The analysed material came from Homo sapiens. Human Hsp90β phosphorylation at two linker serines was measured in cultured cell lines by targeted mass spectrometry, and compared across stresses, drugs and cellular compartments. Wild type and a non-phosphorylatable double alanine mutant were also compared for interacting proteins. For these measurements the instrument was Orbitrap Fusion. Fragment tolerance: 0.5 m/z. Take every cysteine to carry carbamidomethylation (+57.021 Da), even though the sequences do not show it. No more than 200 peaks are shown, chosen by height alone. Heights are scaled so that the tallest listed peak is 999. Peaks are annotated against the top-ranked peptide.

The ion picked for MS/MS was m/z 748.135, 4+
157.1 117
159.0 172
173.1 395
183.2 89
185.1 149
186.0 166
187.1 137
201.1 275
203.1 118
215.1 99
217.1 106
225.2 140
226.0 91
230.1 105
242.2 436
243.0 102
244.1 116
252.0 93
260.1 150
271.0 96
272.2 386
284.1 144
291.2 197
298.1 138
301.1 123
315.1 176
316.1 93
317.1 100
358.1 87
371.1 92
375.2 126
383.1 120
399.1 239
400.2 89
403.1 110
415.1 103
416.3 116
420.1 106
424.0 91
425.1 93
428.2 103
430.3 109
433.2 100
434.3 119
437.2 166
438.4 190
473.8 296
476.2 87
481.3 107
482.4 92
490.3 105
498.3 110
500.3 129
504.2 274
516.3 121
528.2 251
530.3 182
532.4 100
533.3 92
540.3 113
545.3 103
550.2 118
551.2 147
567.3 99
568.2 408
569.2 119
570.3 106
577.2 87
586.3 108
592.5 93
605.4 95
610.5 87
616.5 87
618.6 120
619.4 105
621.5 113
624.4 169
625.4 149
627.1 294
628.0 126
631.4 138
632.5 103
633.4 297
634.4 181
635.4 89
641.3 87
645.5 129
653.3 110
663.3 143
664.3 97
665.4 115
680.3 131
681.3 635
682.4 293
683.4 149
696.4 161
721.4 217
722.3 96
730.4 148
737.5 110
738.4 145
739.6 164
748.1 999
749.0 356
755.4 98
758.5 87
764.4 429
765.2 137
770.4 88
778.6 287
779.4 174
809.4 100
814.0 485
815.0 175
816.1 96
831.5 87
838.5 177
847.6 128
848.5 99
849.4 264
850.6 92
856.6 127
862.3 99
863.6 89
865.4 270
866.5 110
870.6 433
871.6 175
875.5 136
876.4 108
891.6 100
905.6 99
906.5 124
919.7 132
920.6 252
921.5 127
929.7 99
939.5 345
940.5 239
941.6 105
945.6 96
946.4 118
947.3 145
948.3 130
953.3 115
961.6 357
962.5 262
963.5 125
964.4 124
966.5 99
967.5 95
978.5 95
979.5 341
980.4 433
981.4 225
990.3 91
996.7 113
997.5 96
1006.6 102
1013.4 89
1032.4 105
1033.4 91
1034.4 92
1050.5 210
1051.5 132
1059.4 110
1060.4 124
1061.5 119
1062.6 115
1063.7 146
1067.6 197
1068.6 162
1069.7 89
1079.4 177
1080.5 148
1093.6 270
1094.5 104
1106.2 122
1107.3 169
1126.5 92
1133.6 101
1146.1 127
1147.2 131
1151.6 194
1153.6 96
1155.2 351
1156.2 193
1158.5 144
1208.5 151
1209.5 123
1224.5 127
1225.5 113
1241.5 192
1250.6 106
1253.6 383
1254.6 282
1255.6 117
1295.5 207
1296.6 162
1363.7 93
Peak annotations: y2 +K[Label:13C(6)15N(2)]K[Label:13C(6)15N(2)] (291.2); y4 +NV (504.2); y5 +E (633.4); y6 +M (764.4); y7 +T (865.4); y8 +N (979.5); y9 +A (1050.5); y10 +T (1151.6); y11 +V (1250.6); y12 +L (1363.7); y16^2 (891.6); y21^2 (1155.2); b2 +K[Label:13C(6)15N(2)]D (252.0); b4 +GQ (437.2); b5 +M (568.2); b6 +L (681.3); b10 (1079.4); b11 +E (1208.5); b14^2 +PLH (778.6); b15^2 +A (814.0); b16^2 +L (870.6); y10-H2O (1133.6); b4-NH3 (420.1); b5-H2O (550.2); b5-NH3 (551.2); b6-H2O (663.3); b5 M+1 (569.2); b6 M+1 (682.4); y6 M+1 (765.2); y7 M+1 (866.5); y9 M+1 (1051.5); b10 M+1 (1080.5); b11 M+1 (1209.5)
Proposed peptide: K[Label:13C(6)15N(2)]DGQMLPGEDEPLHALVTANTMENVK[Label:13C(6)15N(2)]K[Label:13C(6)15N(2)]
Match confidence: 0.99
Modifications: a heavy SILAC label on K1, a heavy SILAC label on K26 and a heavy SILAC label on K27; Matched intensity: 23%; From protein: Splicing factor 1 (SF1, Q15637); Species: Homo sapiens; Precursor neutral mass: 2988.511 Da